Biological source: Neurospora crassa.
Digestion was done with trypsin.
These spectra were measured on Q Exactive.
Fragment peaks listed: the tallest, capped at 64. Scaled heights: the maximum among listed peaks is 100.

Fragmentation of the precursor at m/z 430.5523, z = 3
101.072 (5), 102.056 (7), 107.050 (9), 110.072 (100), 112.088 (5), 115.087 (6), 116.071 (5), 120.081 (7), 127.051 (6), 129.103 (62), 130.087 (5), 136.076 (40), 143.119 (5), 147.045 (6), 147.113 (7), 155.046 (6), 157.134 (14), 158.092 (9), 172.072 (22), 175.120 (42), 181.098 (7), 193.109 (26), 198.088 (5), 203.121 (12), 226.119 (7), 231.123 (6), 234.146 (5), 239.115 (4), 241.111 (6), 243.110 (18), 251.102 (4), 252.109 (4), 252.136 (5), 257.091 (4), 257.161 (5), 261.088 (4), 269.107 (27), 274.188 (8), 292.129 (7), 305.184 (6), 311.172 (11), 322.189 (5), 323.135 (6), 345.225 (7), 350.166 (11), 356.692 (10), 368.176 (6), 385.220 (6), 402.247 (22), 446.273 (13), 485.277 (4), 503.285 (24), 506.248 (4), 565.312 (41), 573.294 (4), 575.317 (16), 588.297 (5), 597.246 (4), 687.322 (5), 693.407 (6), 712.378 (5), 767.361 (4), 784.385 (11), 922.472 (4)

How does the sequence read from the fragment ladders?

Precursor m/z 430.5523 at 3+ works out to 1288.635 Da neutral mass.

y series, C-terminal end first, starting from the mass of water plus a proton (19.018):
y1 175.120: +156.102 = R
y2 274.188: +99.068 = V
y3 402.247: +128.059 = Q
y4 565.312: +163.065 = Y
y5 693.407: +128.095 = K
y7 922.472: +229.065 = a gap (could be D + N, in either order)
From the end of the y ladder to the whole peptide (MH+): 367.17 = a stretch that the mass alone does not identify

Take a proton (1.007) as the start and read the b series from the N-terminus:
b2 269.107: +268.100 = a gap (could be H + M, in either order)
b3 368.176: +99.069 = V
b5 597.246: +229.070 = a gap (could be D + N, in either order)

Sequence with mass gaps: <268.100>V<229.070>KYQVR.

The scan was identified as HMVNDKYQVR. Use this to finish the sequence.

268.100 Da is HM, whose residues add up to 268.099.
229.070 Da is ND, whose residues add up to 229.070.
Its calculated mass is 1288.635 Da, and the precursor gives 1288.635.

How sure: near certain, 99%
Annotated peaks: y1 at 175.12 | y2 at 274.19 | y3 at 402.25 | y4 at 565.31 | y5 at 693.41 | y7 at 922.47 | b2 at 269.11 | b3 at 368.18 | b5 at 597.25 | y1-NH3 at 158.09 | y2-NH3 at 257.16 | y3-NH3 at 385.22 | b3-H2O at 350.17 | a2 at 241.11 | internal YQ at 292.13 | imm. Q at 101.07 | imm. H at 110.07 | imm. R-NH3 at 112.09 | imm. Y at 136.08